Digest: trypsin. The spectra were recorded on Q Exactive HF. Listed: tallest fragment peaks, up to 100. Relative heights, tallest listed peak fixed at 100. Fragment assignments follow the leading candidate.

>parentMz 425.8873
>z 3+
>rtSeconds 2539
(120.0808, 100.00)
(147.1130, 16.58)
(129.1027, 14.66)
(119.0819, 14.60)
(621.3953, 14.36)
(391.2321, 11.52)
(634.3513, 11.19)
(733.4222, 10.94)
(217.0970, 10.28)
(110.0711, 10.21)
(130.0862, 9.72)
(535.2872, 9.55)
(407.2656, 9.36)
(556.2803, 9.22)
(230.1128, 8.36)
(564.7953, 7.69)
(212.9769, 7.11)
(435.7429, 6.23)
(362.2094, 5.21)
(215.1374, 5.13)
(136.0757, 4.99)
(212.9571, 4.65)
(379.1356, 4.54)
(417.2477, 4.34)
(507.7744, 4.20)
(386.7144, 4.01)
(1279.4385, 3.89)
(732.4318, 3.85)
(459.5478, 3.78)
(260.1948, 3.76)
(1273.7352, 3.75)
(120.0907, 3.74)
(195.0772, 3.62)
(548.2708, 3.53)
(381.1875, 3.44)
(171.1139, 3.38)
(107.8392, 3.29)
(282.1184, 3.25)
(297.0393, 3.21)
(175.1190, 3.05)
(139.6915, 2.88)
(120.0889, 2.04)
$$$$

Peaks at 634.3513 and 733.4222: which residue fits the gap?
Observed difference: 99.0709. Matching residue: valine (V). Residue mass: 99.0684.

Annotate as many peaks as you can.
y1 147.1130
y3 391.2321
y5 535.2872
y6 634.3513
y7 733.4222
y8++ 435.7429
y10++ 507.7744
y11++ 564.7953
y1-H2O 129.1027
y1-NH3 130.0862
b11-H2O++ 556.2803
internal GSH 282.1184
internal GSHV 381.1875
immonium H 110.0711
immonium F 120.0808

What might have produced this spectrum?
FNGSHVVGSPFK [99%]

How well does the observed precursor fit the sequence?
Expected m/z 425.8875; deviation -0.5 ppm.